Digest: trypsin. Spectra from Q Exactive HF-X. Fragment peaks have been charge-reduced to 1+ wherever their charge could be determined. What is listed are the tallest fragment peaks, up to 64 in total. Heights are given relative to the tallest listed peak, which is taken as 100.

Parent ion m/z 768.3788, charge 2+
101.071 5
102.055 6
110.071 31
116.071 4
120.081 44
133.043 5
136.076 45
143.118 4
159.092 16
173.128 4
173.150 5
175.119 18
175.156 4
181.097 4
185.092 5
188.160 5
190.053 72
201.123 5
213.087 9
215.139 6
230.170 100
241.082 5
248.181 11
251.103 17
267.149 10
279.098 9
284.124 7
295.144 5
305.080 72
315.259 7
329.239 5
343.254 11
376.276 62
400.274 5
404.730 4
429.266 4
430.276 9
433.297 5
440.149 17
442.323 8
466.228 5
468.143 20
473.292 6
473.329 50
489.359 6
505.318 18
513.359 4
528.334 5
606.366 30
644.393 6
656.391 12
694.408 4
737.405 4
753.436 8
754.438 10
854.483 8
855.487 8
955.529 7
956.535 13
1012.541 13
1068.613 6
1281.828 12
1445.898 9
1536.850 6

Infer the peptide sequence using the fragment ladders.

Precursor m/z 768.3788, charge 2+, neutral mass 1534.743 Da.

y series, C-terminal residue first, counted from water plus a proton (19.018):
y1 376.276: +357.258 = K(+229.16)
y2 505.318: +129.042 = E
y3 606.366: +101.048 = T
y4 753.436: +147.070 = F
y5 854.483: +101.047 = T
y6 955.529: +101.046 = T
y7 1068.613: +113.084 = L/I
The last y ion falls 467.14 short of MH+, which corresponds to a gap of unknown composition

b fragments, read from the N-terminus, starting with one proton (1.007):
b1 190.053: +189.046 = M(+15.99) with the terminal +42.01
b2 305.080: +115.027 = D
b3 468.143: +163.063 = Y

With a calculated mass of 1534.743 Da, (+42.01)-M(+15.99)DYLTTFTEK(+229.16) is the matched peptide. Telling L from I takes more than these masses.

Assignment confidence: 0.99
Identified fragments:
* 376.276 = y1
* 505.318 = y2
* 606.366 = y3
* 753.436 = y4
* 854.483 = y5
* 955.529 = y6
* 1068.613 = y7
* 190.053 = b1
* 305.080 = b2
* 468.143 = b3
* 241.082 = b2-64
* 440.149 = a3
* 215.139 = int(LT)
* 251.103 = int(DY-28)
* 279.098 = int(DY)
* 102.055 = immonium E
* 120.081 = immonium F
* 136.076 = immonium Y
* 230.170 = intact tag
* 855.487 = y5 iso1